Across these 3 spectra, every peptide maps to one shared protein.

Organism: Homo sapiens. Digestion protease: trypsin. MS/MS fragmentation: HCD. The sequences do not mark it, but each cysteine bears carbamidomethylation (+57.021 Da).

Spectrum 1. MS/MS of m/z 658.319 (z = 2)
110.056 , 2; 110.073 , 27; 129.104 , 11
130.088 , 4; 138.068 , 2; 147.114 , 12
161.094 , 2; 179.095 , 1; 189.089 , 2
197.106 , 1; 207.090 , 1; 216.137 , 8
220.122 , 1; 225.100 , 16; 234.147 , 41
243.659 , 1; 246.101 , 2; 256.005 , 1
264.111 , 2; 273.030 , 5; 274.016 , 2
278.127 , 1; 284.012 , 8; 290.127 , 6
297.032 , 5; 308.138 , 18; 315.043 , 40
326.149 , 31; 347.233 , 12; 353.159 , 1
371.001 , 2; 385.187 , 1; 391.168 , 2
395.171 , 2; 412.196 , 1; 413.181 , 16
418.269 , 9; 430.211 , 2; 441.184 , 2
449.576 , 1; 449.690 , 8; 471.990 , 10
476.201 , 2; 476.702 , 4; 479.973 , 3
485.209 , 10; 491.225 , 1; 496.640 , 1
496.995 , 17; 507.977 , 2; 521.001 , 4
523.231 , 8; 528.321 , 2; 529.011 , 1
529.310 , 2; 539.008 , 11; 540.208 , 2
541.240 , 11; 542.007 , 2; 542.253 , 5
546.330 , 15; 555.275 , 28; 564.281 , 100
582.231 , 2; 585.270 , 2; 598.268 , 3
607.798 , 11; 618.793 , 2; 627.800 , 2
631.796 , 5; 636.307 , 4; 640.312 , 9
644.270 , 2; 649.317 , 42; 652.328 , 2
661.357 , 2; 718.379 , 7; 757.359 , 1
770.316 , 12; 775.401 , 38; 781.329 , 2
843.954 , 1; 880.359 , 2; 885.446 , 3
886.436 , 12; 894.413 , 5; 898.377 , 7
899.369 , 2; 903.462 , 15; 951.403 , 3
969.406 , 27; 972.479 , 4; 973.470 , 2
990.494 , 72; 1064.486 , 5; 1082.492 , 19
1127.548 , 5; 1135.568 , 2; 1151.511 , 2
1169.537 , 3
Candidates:
* TSHSQGGDQALSK	99%
Fragment assignments: 110.073 is Imm-H; 129.104 is y1-H2O; 130.088 is y1-NH3; 147.114 is y1; 161.094 is a2; 189.089 is b2; 197.106 is int SH-CO; 207.090 is int SH-H2O; 216.137 is y2-H2O; 225.100 is int SH; 234.147 is y2; 308.138 is b3-H2O; 326.149 is b3; 347.233 is y3; 353.159 is int HSQ; 385.187 is a4; 395.171 is b4-H2O; 413.181 is b4; 418.269 is y4; 449.690 is b9++; 476.201 is b10-H2O++; 476.702 is b10-NH3++; 485.209 is b10++; 523.231 is b5-H2O; 528.321 is y5-H2O; 529.310 is y5-NH3; 541.240 is b5; 546.330 is y5; 555.275 is y11-H2O++; 564.281 is y11++; 585.270 is b12++; 598.268 is b6; 607.798 is y12++; 649.317 is precursor-H2O++; 661.357 is y6; 718.379 is y7; 770.316 is b8; 775.401 is y8; 880.359 is b9-H2O; 885.446 is y9-H2O; 886.436 is y9-NH3; 898.377 is b9; 903.462 is y9; 951.403 is b10-H2O; 969.406 is b10; 972.479 is y10-H2O; 973.470 is y10-NH3; 990.494 is y10; 1064.486 is b11-H2O; 1082.492 is b11; 1127.548 is y11; 1151.511 is b12-H2O; 1169.537 is b12

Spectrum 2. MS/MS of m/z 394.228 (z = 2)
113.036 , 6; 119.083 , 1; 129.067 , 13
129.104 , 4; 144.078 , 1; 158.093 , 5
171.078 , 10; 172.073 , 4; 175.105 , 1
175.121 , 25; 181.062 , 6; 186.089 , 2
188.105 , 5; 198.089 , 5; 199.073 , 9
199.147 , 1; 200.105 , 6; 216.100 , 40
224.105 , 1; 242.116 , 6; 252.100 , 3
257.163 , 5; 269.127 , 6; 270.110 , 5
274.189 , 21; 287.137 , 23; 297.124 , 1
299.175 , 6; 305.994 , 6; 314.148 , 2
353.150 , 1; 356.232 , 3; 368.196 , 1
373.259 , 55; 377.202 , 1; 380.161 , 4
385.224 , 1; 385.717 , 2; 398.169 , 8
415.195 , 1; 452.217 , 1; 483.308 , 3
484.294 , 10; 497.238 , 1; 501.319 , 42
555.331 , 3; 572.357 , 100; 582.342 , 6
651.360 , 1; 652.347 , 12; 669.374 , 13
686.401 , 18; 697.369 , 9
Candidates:
* TNAQVVR	99%
Fragment assignments: 158.093 is y1-NH3; 175.121 is y1; 186.089 is int NA; 188.105 is a2; 198.089 is b2-H2O; 199.073 is b2-NH3; 199.147 is int VV; 200.105 is int AQ; 216.100 is b2; 257.163 is y2-NH3; 269.127 is b3-H2O; 270.110 is b3-NH3; 274.189 is y2; 287.137 is b3; 299.175 is int AQV; 314.148 is int NAQ; 356.232 is y3-NH3; 373.259 is y3; 385.224 is precursor-H2O++; 385.717 is precursor-NH3++; 398.169 is b4-NH3; 415.195 is b4; 483.308 is y4-H2O; 484.294 is y4-NH3; 497.238 is b5-NH3; 501.319 is y4; 555.331 is y5-NH3; 572.357 is y5; 669.374 is y6-NH3; 686.401 is y6

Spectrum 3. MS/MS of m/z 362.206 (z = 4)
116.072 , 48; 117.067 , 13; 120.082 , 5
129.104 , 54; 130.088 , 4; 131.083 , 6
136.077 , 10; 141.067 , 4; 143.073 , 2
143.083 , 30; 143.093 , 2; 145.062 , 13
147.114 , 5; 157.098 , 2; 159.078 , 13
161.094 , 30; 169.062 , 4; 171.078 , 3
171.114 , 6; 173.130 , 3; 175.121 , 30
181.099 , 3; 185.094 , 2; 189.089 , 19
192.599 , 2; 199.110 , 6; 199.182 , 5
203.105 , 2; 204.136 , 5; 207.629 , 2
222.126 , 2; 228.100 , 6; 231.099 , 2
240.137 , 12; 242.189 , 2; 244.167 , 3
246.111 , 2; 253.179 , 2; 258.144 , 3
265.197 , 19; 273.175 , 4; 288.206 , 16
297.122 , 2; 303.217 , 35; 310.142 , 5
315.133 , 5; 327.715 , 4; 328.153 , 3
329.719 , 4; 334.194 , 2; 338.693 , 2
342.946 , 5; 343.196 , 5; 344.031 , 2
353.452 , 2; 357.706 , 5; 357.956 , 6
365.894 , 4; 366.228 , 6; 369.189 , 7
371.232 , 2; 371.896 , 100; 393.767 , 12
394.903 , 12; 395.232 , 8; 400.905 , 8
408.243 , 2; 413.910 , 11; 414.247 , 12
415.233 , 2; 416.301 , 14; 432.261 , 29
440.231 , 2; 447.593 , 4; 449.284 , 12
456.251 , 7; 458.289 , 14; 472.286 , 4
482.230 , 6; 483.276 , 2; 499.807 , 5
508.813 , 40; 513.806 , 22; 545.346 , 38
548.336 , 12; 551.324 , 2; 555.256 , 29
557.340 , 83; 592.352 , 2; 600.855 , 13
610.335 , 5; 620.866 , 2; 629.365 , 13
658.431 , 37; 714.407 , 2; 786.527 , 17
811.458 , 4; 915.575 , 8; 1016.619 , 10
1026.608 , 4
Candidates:
* STGSPTEKLIEKR	99%
Fragment assignments: 117.067 is int GS-CO; 131.083 is int TG-CO; 141.067 is int TG-H2O; 145.062 is int GS; 157.098 is int SP-CO; 159.078 is int TG; 161.094 is a2; 171.078 is b2-H2O; 171.114 is int PT-CO; 175.121 is y1; 181.099 is int PT-H2O; 185.094 is int SP; 189.089 is b2; 199.110 is int PT; 203.105 is int TE-CO; 207.629 is y3-H2O++; 228.100 is b3-H2O; 231.099 is int TE; 242.189 is int KL; 246.111 is b3; 273.175 is y4++; 303.217 is y2; 310.142 is int PTE-H2O; 315.133 is b4-H2O; 328.153 is int PTE; 329.719 is y5++; 357.706 is precursor-H2O++++; 357.956 is precursor-H2O++++ isotope; 371.232 is int EKL; 371.896 is y9+++; 393.767 is y6++; 400.905 is y10+++; 414.247 is y3-H2O; 415.233 is y3-NH3; 432.261 is y3; 449.284 is y7-H2O++; 456.251 is int PTEK; 458.289 is y7++; 499.807 is y8-H2O++; 508.813 is y8++; 545.346 is y4; 548.336 is y9-H2O++; 557.340 is y9++; 600.855 is y10++; 629.365 is y11++; 658.431 is y5; 786.527 is y6; 915.575 is y7; 1016.619 is y8

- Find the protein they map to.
  Carbohydrate sulfotransferase 9 (CHST9, Q7L1S5).

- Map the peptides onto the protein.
  TSHSQGGDQALSK (111-123), STGSPTEKLIEKR (124-136), TNAQVVR (405-411).

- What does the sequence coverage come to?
  Sequence coverage: 33/443 residues, 7%.